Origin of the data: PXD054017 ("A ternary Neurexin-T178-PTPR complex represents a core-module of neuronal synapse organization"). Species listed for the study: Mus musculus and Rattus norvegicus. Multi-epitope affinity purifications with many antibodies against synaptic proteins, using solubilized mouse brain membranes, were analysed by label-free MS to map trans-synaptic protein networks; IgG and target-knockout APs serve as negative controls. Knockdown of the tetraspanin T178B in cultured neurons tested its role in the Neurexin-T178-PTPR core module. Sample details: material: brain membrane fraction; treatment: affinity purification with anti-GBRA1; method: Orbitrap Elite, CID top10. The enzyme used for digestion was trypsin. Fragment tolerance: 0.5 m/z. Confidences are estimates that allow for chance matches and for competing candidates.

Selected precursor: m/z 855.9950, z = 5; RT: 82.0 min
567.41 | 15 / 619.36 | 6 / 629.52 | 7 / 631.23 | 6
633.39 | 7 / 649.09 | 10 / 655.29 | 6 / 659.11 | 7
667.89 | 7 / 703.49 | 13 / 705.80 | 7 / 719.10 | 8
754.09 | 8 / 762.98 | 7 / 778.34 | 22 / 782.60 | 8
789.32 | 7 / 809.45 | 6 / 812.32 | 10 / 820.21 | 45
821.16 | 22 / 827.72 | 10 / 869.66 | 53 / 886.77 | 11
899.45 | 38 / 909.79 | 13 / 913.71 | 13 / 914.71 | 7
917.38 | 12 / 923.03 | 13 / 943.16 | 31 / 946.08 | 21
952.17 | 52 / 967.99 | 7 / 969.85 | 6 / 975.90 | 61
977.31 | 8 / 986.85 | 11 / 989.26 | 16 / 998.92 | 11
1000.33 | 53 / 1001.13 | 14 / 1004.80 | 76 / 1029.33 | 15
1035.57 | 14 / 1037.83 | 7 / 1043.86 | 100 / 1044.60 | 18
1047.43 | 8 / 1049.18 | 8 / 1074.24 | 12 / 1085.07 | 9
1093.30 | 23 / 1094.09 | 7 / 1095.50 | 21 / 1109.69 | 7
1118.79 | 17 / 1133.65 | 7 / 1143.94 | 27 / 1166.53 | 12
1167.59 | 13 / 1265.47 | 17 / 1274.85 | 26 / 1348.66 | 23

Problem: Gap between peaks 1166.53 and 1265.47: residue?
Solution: That is a gap of 98.94, so it matches valine (V) (residue mass 99.07).

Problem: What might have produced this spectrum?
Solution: FVEDSAESEDGVSASAFDFTVSNFVDNLYGYPEGKDVLR
Posterior probability: 99%

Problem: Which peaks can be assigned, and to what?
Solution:
y10	1133.65
y10(2+)	567.41
y14(2+)	820.21
y15(2+)	869.66
y16(2+)	943.16
y17(2+)	1000.33
y18(2+)	1043.86
y19(2+)	1093.30
y20(2+)	1143.94
y22(2+)	1274.85
y23(3+)	899.45
y25(3+)	952.17
y26(3+)	975.90
y27(3+)	1004.80
b7	778.34
b11	1166.53
b12	1265.47
b6-H2O	631.23
b6 or y11(2+)	649.09